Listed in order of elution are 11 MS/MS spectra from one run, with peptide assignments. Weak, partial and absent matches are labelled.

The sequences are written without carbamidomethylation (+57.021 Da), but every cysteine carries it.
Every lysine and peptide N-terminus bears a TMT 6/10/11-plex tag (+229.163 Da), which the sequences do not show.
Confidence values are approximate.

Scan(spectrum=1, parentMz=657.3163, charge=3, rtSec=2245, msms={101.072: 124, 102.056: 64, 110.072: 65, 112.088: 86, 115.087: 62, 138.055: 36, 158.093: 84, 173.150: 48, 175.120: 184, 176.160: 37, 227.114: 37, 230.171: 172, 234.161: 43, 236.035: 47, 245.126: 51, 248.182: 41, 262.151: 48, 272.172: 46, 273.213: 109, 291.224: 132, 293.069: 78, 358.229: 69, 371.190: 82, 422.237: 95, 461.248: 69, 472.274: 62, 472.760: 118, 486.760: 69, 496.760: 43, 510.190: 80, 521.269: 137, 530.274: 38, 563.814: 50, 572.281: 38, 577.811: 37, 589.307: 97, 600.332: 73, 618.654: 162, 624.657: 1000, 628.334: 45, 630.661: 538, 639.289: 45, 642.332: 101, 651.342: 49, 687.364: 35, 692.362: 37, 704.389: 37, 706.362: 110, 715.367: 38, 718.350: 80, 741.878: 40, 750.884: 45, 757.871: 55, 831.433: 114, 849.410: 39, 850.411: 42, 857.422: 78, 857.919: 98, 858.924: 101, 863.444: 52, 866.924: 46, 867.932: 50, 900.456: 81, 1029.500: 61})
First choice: QNQSRES[Phospho]LEQAQSR
Probability: 99%
Other possibilities: n/a
Calculated monoisotopic mass: 1968.9217 Da
Assignments:
| m/z | ion |
|---|---|
| 101.07 | imm Q |
| 102.06 | imm E |
| 112.09 | imm R-NH3 |
| 158.09 | y1-NH3 |
| 175.12 | y1 |
| 230.17 | whole tag |
| 245.13 | y2-NH3 |
| 262.15 | y2 |
| 358.23 | b1 |
| 422.24 | b5 2+ |
| 461.25 | y4 |
| 472.27 | b2 |
| 486.76 | b6 2+ |
| 521.27 | b7-H3PO4 2+ |
| 572.28 | y5-NH3 |
| 577.81 | b8-H3PO4 2+ |
| 589.31 | y5 |
| 600.33 | b3 |
| 624.66 | prec-H3PO4 3+ |
| 642.33 | b9-H3PO4 2+ |
| 687.36 | b4 |
| 706.36 | b10-H3PO4 2+ |
| 718.35 | y6 |
| 741.88 | b11-H3PO4 2+ |
| 757.87 | y13-H3PO4 2+ |
| 831.43 | y7 |
| 900.46 | y8-H3PO4 |
| 1029.50 | y9-H3PO4 |

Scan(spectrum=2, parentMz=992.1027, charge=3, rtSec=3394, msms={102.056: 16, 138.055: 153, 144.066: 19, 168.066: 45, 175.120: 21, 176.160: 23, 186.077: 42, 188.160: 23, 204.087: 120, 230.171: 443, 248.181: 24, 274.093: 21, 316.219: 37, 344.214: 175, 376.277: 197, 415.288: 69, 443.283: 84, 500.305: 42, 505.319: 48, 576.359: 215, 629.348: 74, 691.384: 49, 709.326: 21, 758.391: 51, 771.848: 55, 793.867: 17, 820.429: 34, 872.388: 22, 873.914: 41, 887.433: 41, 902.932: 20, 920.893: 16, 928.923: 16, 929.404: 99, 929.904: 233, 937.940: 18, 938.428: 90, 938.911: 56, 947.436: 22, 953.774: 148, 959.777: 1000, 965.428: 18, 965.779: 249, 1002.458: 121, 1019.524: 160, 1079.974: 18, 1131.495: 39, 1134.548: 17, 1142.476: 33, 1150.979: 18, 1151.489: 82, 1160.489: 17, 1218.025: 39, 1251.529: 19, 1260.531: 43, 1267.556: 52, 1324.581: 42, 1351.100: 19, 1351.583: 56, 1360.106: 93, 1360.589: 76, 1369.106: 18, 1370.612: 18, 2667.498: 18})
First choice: NVGEEEDEERGS[Phospho]AEDAQEDAEK
Probability: 99%
Other possibilities: n/a
Calculated monoisotopic mass: 2973.2766 Da
Assignments:
| m/z | ion |
|---|---|
| 102.06 | imm E |
| 230.17 | whole tag |
| 316.22 | a1 |
| 344.21 | b1 |
| 376.28 | y1 |
| 415.29 | a2 |
| 443.28 | b2 |
| 500.31 | b3 |
| 505.32 | y2 |
| 576.36 | y3 |
| 629.35 | b4 |
| 691.38 | y4 |
| 758.39 | b5 |
| 771.85 | b12-H3PO4 2+ |
| 820.43 | y5 |
| 887.43 | b6 |
| 929.40 | b15-H3PO4 2+ |
| 937.94 | y15-H3PO4 2+ |
| 1002.46 | b7 |
| 1019.52 | y7 |
| 1131.50 | b8 |
| 1134.55 | y8 |
| 1150.98 | b19-H3PO4 2+ |

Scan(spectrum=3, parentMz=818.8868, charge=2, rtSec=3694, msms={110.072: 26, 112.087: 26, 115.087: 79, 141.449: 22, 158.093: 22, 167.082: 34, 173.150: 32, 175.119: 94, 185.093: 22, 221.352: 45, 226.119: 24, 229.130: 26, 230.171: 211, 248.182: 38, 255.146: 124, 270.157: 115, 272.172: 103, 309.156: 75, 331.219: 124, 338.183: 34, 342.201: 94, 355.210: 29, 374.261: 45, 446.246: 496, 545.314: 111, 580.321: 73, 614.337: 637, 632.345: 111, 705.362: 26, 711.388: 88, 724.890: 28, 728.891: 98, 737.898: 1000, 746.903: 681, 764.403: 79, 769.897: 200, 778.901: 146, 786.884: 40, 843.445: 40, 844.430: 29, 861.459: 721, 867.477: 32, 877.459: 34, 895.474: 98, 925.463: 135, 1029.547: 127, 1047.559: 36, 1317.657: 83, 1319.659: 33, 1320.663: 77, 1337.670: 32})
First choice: TDVS[Phospho]PPSPQM[Oxidation]PR
Probability: 90%
Other possibilities: TDVSPPS[Phospho]PQM[Oxidation]PR (10%)
Calculated monoisotopic mass: 1635.7531 Da
Assignments under the best match:
| m/z | ion |
|---|---|
| 112.09 | imm R-NH3 |
| 158.09 | y1-NH3 |
| 175.12 | y1 |
| 230.17 | whole tag |
| 255.15 | y2-NH3 |
| 272.17 | y2 |
| 331.22 | b1 |
| 355.21 | y3-CH4SO |
| 446.25 | b2 |
| 545.31 | b3 |
| 580.32 | y5-CH4SO |
| 614.34 | b4-H3PO4 |
| 711.39 | b5-H3PO4 |
| 764.40 | y7-CH4SO |
| 769.90 | prec-H3PO4 2+ |
| 786.88 | prec-CH4SO 2+ |
| 861.46 | y8-CH4SO |
| 895.47 | b7-H3PO4 |
| 925.46 | y8 |

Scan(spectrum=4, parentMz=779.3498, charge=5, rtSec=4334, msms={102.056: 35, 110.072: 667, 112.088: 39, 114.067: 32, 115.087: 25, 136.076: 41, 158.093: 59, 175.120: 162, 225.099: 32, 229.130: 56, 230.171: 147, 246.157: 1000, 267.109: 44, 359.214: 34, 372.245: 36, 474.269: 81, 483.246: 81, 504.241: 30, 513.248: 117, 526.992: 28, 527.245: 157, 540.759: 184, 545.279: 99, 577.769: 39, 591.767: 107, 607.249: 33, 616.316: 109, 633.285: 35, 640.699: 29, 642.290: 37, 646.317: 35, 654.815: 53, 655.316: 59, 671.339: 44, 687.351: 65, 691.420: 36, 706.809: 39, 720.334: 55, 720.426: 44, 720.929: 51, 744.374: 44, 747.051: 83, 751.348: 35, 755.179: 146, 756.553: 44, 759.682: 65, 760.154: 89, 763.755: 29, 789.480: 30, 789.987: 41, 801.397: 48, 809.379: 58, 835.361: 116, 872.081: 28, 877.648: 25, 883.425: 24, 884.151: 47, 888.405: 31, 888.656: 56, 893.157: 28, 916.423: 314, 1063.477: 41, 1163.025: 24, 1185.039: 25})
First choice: EGEAAGGDHETESTS[Phospho]DKETDIDDRYGDLDAR
Probability: 35%
Other possibilities: EGEAAGGDHETES[Phospho]TSDKETDIDDRYGDLDAR (30%); EGEAAGGDHETEST[Phospho]SDKETDIDDRYGDLDAR (15%); EGEAAGGDHETESTSDKET[Phospho]DIDDRYGDLDAR (10%)
Assignments under the best match:
| m/z | ion |
|---|---|
| 102.06 | imm E |
| 110.07 | imm H |
| 112.09 | imm R-NH3 |
| 136.08 | imm Y |
| 158.09 | y1-NH3 |
| 175.12 | y1 |
| 229.13 | y2-NH3 |
| 230.17 | whole tag |
| 246.16 | y2 |
| 267.11 | internal HE |
| 359.21 | b1 |
| 474.27 | y4 |
| 483.25 | y8 2+ |
| 527.25 | b9 2+ |
| 540.76 | y9 2+ |
| 545.28 | b3 |
| 591.77 | b10 2+ |
| 616.32 | b4 |
| 633.29 | b11-H2O 2+ |
| 642.29 | b11 2+ |
| 646.32 | y6 |
| 654.82 | y11 2+ |
| 655.32 | y11 2+ isotope |
| 687.35 | b5 |
| 706.81 | b12 2+ |
| 744.37 | b6 |
| 801.40 | b7 |
| 809.38 | y7 |
| 835.36 | b15-H3PO4 2+ |
| 916.42 | b8 |
| 1063.48 | y9-NH3 |

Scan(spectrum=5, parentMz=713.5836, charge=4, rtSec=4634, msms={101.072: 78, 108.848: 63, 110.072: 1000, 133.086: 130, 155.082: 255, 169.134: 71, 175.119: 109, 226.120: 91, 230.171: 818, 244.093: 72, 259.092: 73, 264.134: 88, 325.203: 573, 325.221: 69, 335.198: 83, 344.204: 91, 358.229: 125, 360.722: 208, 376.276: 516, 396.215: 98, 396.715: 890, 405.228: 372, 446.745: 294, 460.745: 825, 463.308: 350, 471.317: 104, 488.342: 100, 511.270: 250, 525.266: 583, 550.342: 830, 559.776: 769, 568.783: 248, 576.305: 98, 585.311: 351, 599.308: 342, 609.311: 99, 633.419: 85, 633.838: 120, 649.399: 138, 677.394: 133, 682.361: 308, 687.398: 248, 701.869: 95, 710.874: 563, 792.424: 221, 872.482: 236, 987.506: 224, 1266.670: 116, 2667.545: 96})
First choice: QLS[Phospho]HDQESVGPPS[Phospho]LDGQHSSK
Probability: 99%
Other possibilities: n/a
Calculated monoisotopic mass: 2850.2992 Da
Assignments:
| m/z | ion |
|---|---|
| 101.07 | imm Q |
| 110.07 | imm H |
| 155.08 | internal GP |
| 230.17 | whole tag |
| 244.09 | internal DQ |
| 335.20 | y4-H2O 2+ |
| 344.20 | y4 2+ |
| 358.23 | b1 |
| 376.28 | y1 |
| 396.72 | b5-H3PO4 2+ |
| 460.75 | b6-H3PO4 2+ |
| 463.31 | y2 |
| 471.32 | b2 |
| 525.27 | b7-H3PO4 2+ |
| 550.34 | y3 |
| 568.78 | b8-H3PO4 2+ |
| 585.31 | y9-H3PO4 2+ |
| 633.84 | y10-H3PO4 2+ |
| 677.39 | b4-H3PO4 |
| 682.36 | y11-H3PO4 2+ |
| 687.40 | y4 |
| 710.87 | y12-H3PO4 2+ |
| 792.42 | b5-H3PO4 |
| 872.48 | y6 |
| 987.51 | y7 |
| 1266.67 | y10-H3PO4 |

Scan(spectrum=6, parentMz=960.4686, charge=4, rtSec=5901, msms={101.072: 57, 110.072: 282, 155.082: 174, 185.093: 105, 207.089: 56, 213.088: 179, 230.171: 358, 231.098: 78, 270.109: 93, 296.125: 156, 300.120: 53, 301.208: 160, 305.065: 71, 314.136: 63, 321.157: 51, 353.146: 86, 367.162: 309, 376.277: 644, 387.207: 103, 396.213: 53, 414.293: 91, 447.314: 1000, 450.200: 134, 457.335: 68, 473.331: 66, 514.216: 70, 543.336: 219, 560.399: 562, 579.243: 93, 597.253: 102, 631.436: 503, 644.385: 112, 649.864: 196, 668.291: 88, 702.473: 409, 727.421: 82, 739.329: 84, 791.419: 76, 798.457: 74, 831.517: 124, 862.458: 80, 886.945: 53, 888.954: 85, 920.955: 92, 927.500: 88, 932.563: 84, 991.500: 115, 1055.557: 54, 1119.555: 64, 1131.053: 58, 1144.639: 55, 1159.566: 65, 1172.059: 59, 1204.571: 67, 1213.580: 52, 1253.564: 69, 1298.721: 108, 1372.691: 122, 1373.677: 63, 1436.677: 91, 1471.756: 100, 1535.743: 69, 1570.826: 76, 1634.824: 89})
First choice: ALETM[Oxidation]AEQTTDVVHS[Phospho]PSTDTTPGPDTEAALAK
Probability: 85%
Other possibilities: ALETM[Oxidation]AEQTTDVVHSPSTDTT[Phospho]PGPDTEAALAK (5%)
Calculated monoisotopic mass: 3837.8273 Da
Assignments under the best match:
| m/z | ion |
|---|---|
| 101.07 | imm Q |
| 110.07 | imm H |
| 155.08 | internal PG |
| 185.09 | internal PS |
| 213.09 | internal PD |
| 230.17 | whole tag |
| 231.10 | internal ET |
| 270.11 | internal GPD |
| 296.13 | internal PDT-H2O |
| 301.21 | b1 |
| 305.07 | internal HS[Phospho] |
| 314.14 | internal PDT |
| 367.16 | internal PGPD |
| 376.28 | y1 |
| 414.29 | b2 |
| 447.31 | y2 |
| 514.22 | internal PDTEA |
| 543.34 | b3 |
| 560.40 | y3 |
| 597.25 | internal PGPDTE |
| 631.44 | y4 |
| 644.39 | b4 |
| 649.86 | y11 2+ |
| 702.47 | y5 |
| 727.42 | b5-CH4SO |
| 791.42 | b5 |
| 798.46 | b6-CH4SO |
| 831.52 | y6 |
| 862.46 | b6 |
| 920.96 | b15-H3PO4 2+ |
| 927.50 | b7-CH4SO |
| 932.56 | y7 |
| 991.50 | b7 |
| 1055.56 | b8-CH4SO |
| 1119.56 | b8 |
| 1144.64 | y9 |
| 1298.72 | y11 |
| 1372.69 | b11-CH4SO |
| 1436.68 | b11 |
| 1471.76 | b12-CH4SO |
| 1535.74 | b12 |
| 1570.83 | b13-CH4SO |
| 1634.82 | b13 |

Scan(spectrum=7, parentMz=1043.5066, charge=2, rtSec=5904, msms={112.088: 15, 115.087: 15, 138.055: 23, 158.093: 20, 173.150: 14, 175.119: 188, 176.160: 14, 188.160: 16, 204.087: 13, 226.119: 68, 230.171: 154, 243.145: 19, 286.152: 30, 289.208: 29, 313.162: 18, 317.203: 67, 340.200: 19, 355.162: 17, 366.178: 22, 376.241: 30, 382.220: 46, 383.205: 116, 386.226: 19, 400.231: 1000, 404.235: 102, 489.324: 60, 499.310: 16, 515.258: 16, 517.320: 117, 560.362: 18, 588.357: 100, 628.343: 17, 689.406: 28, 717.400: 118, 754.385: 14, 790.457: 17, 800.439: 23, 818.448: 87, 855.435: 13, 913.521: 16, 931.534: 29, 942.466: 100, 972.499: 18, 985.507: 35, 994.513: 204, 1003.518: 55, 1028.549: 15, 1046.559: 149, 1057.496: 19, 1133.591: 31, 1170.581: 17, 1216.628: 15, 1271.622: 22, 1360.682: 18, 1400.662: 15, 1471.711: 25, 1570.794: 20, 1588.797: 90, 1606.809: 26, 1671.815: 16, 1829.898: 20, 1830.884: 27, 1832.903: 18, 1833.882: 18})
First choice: SSLAETLDSTGS[Phospho]LDPQR
Probability: 60%
Other possibilities: SSLAETLDST[Phospho]GSLDPQR (35%)
Assignments under the best match:
| m/z | ion |
|---|---|
| 112.09 | imm R-NH3 |
| 158.09 | y1-NH3 |
| 175.12 | y1 |
| 226.12 | internal PQ |
| 230.17 | whole tag |
| 286.15 | y2-NH3 |
| 289.21 | a1 |
| 317.20 | b1 |
| 376.24 | a2 |
| 382.22 | y3-H2O |
| 383.21 | y3-NH3 |
| 386.23 | b2-H2O |
| 400.23 | y3 |
| 404.24 | b2 |
| 489.32 | a3 |
| 499.31 | b3-H2O |
| 515.26 | y4 |
| 517.32 | b3 |
| 560.36 | a4 |
| 588.36 | b4 |
| 628.34 | y5 |
| 689.41 | a5 |
| 717.40 | b5 |
| 754.39 | y7-H3PO4 |
| 790.46 | a6 |
| 800.44 | b6-H2O |
| 818.45 | b6 |
| 855.44 | y8-H3PO4 |
| 913.52 | b7-H2O |
| 931.53 | b7 |
| 942.47 | y9-H3PO4 |
| 994.51 | prec-H3PO4 2+ |
| 1028.55 | b8-H2O |
| 1046.56 | b8 |
| 1057.50 | y10-H3PO4 |
| 1133.59 | b9 |
| 1170.58 | y11-H3PO4 |
| 1216.63 | b10-H2O |
| 1271.62 | y12-H3PO4 |
| 1360.68 | b12-H3PO4 |
| 1400.66 | y13-H3PO4 |
| 1471.71 | y14-H3PO4 |
| 1588.80 | b14-H3PO4 |
| 1671.82 | y16-H3PO4 |

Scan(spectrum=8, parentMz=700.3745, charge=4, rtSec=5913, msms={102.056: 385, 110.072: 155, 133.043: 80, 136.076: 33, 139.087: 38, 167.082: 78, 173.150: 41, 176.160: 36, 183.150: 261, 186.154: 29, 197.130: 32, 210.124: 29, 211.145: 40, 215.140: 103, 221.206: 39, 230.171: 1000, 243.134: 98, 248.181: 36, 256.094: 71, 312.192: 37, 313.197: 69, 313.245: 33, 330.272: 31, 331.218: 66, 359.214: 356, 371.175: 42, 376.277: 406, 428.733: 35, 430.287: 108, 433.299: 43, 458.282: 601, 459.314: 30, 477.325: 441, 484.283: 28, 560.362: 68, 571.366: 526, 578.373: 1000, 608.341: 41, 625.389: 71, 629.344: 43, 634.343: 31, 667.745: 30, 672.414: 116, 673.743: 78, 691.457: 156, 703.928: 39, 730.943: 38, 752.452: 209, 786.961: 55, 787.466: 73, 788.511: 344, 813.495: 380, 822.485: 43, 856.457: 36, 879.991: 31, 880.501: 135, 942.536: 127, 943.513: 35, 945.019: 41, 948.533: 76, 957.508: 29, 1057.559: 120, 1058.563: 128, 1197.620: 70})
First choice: EVIEIEDAS[Phospho]PTKCPITTK
Probability: 90%
Other possibilities: n/a
Calculated monoisotopic mass: 2797.4793 Da
Assignments:
| m/z | ion |
|---|---|
| 102.06 | imm E |
| 133.04 | imm C(cam) |
| 183.15 | internal PI-CO |
| 197.13 | internal IT-H2O |
| 211.15 | internal PI |
| 215.14 | internal IT |
| 230.17 | whole tag |
| 243.13 | internal IE |
| 312.19 | internal PIT |
| 331.22 | a1 |
| 359.21 | b1 |
| 371.18 | internal CPI |
| 376.28 | y1 |
| 430.29 | a2 |
| 458.28 | b2 |
| 459.31 | y2-H2O |
| 477.33 | y2 |
| 560.36 | y3-H2O |
| 571.37 | b3 |
| 578.37 | y3 |
| 691.46 | y4 |
| 703.93 | y8 2+ |
| 752.45 | y9 2+ |
| 786.96 | y10-H3PO4 2+ |
| 787.47 | y10-H3PO4 2+ isotope |
| 788.51 | y5 |
| 813.50 | b5 |
| 822.49 | y11-H3PO4 2+ |
| 879.99 | y12-H3PO4 2+ |
| 942.54 | b6 |
| 948.53 | y6 |
| 1057.56 | b7 |
| 1058.56 | b7 isotope |
| 1197.62 | b9-H3PO4 |

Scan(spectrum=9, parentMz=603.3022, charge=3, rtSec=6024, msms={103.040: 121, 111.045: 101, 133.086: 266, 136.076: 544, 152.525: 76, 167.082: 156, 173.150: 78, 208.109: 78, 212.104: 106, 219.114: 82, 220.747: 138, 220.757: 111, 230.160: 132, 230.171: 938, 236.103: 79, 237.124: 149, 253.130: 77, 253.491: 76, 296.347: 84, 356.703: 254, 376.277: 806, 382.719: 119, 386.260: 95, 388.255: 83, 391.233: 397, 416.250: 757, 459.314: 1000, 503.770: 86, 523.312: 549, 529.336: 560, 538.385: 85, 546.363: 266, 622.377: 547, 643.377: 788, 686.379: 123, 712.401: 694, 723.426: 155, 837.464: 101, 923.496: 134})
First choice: WLNS[Phospho]PNTYM[Oxidation]K
Probability: 99%
Other possibilities: n/a
Calculated monoisotopic mass: 1806.8782 Da
Assignments:
| m/z | ion |
|---|---|
| 136.08 | imm Y |
| 212.10 | internal PN |
| 230.17 | whole tag |
| 376.28 | y1 |
| 388.26 | a1 |
| 416.25 | b1 |
| 459.31 | y2-CH4SO |
| 523.31 | y2 |
| 529.34 | b2 |
| 622.38 | y3-CH4SO |
| 643.38 | b3 |
| 686.38 | y3 |
| 712.40 | b4-H3PO4 |
| 723.43 | y4-CH4SO |
| 837.46 | y5-CH4SO |
| 923.50 | b6-H3PO4 |

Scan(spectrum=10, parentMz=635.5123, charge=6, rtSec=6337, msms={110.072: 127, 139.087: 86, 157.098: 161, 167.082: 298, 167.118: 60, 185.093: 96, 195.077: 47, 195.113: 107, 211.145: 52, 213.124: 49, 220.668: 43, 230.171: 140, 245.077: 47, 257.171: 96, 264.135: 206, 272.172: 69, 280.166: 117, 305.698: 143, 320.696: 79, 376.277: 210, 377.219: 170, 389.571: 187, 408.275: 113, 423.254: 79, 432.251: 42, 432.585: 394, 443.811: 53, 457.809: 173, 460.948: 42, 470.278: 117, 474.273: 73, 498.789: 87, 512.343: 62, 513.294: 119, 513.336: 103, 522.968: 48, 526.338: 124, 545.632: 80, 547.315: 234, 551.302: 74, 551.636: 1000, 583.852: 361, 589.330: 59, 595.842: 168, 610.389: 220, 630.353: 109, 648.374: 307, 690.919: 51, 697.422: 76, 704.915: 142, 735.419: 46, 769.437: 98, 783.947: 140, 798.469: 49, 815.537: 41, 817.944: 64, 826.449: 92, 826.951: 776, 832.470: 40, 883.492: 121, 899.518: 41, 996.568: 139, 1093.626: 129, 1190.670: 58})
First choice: VKEVHDELEDLPSPPPPLS[Phospho]PPPTTSPHK
Probability: 99%
Other possibilities: n/a
Calculated monoisotopic mass: 3807.0104 Da
Assignments:
| m/z | ion |
|---|---|
| 110.07 | imm H |
| 157.10 | internal PS-CO |
| 167.08 | internal PS-H2O |
| 167.12 | internal PP-CO |
| 185.09 | internal PS |
| 195.11 | internal PP |
| 211.15 | internal LP |
| 230.17 | whole tag |
| 245.08 | internal DE |
| 257.17 | y2 2+ |
| 305.70 | y3 2+ |
| 376.28 | y1 |
| 389.57 | b6 3+ |
| 408.28 | b3 2+ |
| 432.59 | b7 3+ |
| 457.81 | b4 2+ |
| 470.28 | b8 3+ |
| 498.79 | y7 2+ |
| 513.29 | b9 3+ |
| 513.34 | y2 |
| 526.34 | b5 2+ |
| 547.32 | y8 2+ |
| 551.64 | b10 3+ |
| 583.85 | b6 2+ |
| 589.33 | b11 3+ |
| 595.84 | y9 2+ |
| 610.39 | y3 |
| 630.35 | y10-H3PO4 2+ |
| 648.37 | b7 2+ |
| 697.42 | y4 |
| 704.92 | b8 2+ |
| 735.42 | y12-H3PO4 2+ |
| 769.44 | b9 2+ |
| 783.95 | y13-H3PO4 2+ |
| 798.47 | y5 |
| 815.54 | b3 |
| 817.94 | b10-H2O 2+ |
| 826.95 | b10 2+ |
| 832.47 | y14-H3PO4 2+ |
| 883.49 | b11 2+ |
| 899.52 | y6 |
| 996.57 | y7 |
| 1093.63 | y8 |
| 1190.67 | y9 |

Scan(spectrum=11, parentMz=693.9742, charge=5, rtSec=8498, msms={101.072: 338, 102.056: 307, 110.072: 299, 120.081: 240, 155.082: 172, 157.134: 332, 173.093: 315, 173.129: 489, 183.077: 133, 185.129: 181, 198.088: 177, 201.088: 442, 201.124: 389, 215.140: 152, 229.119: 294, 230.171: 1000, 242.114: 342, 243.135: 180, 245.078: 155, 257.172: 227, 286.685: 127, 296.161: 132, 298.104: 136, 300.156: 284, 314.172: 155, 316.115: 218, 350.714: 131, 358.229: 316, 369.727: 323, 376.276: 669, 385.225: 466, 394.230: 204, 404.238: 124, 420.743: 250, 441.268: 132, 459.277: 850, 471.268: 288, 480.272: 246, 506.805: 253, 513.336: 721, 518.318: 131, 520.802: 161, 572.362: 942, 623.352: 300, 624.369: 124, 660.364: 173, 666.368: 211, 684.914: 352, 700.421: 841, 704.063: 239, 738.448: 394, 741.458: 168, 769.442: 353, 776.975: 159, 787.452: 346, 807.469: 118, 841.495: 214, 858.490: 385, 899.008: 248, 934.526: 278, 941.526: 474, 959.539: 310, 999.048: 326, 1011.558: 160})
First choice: QTLQSATVEAIEADEAIKGFS[Phospho]PQHK
Probability: 99%
Other possibilities: n/a
Calculated monoisotopic mass: 3464.8161 Da
Assignments:
| m/z | ion |
|---|---|
| 101.07 | imm Q |
| 102.06 | imm E |
| 110.07 | imm H |
| 120.08 | imm F |
| 155.08 | internal AT-H2O |
| 157.13 | internal AI-CO |
| 173.09 | internal AT |
| 173.13 | internal TV-CO |
| 183.08 | internal EA-H2O |
| 185.13 | internal AI |
| 201.09 | internal EA |
| 201.12 | internal TV |
| 215.14 | internal TL |
| 229.12 | internal VE |
| 230.17 | whole tag |
| 243.14 | internal IE |
| 245.08 | internal DE |
| 257.17 | y2 2+ |
| 296.16 | internal EAI-H2O |
| 298.10 | internal EAD-H2O |
| 300.16 | internal VEA |
| 314.17 | internal EAI |
| 316.12 | internal EAD |
| 358.23 | b1 |
| 369.73 | y4 2+ |
| 376.28 | y1 |
| 404.24 | y5-H3PO4 2+ |
| 441.27 | b2-H2O |
| 459.28 | b2 |
| 513.34 | y2 |
| 572.36 | b3 |
| 624.37 | y3-NH3 |
| 684.91 | y8-H3PO4 2+ |
| 700.42 | b4 |
| 738.45 | y4 |
| 741.46 | y9-H3PO4 2+ |
| 769.44 | b5-H2O |
| 776.98 | y10-H3PO4 2+ |
| 787.45 | b5 |
| 807.47 | y5-H3PO4 |
| 841.50 | y11-H3PO4 2+ |
| 858.49 | b6 |
| 899.01 | y12-H3PO4 2+ |
| 934.53 | y13-H3PO4 2+ |
| 941.53 | b7-H2O |
| 959.54 | b7 |
| 999.05 | y14-H3PO4 2+ |
| 1011.56 | y7-H3PO4 |

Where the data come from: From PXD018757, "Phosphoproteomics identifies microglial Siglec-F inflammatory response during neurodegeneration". The material is from Mus musculus. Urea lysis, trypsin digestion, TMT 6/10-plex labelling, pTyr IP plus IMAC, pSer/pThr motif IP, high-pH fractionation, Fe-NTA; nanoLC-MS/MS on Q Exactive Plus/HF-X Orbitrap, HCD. Experimental condition: method: TMT labelled, phosphopeptide enrichment, LC-MS/MS. Cleavage enzyme: trypsin. Fragmentation technique: HCD.